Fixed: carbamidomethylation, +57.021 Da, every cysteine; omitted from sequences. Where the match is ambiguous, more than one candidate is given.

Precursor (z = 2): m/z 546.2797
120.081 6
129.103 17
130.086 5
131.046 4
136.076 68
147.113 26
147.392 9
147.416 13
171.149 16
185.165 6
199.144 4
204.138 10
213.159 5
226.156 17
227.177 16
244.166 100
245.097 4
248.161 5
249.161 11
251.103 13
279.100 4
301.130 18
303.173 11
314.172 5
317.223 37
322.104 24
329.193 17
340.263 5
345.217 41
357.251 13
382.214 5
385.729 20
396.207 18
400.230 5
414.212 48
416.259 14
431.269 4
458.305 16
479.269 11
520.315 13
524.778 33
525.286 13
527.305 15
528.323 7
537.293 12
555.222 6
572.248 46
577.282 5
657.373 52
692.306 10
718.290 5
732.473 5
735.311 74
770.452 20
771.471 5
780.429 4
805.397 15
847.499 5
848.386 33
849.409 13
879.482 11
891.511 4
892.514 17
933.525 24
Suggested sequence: (+43.01)-DYLHYLPK
Posterior probability: 80%
Measured neutral mass: 1090.545 Da
Ion assignments: 147.113 (y1), 244.166 (y2), 357.251 (y3), 520.315 (y4), 657.373 (y5), 329.193 (y5++), 770.452 (y6), 385.729 (y6++), 933.525 (y7), 322.104 (b2), 572.248 (b4), 735.311 (b5), 848.386 (b6), 129.103 (y1-H2O), 130.086 (y1-NH3), 226.156 (y2-H2O), 131.046 (a1), 301.130 (int. HY), 414.212 (int. YLH), 577.282 (int. YLHY), 136.076 (Y immonium)

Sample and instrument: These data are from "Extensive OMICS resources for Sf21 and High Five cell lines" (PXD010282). Species listed for the study: Spodoptera frugiperda and Trichoplusia ni. Recorded for this sample: strain: High Five; material: cells; extract: tryptic peptides, high pH reversed-phase prefractionated; method: MaxQuant Andromeda peak list, HCD FTMS. Protease for the digest: trypsin. Charge deconvolution was applied to those fragments whose charge was readable.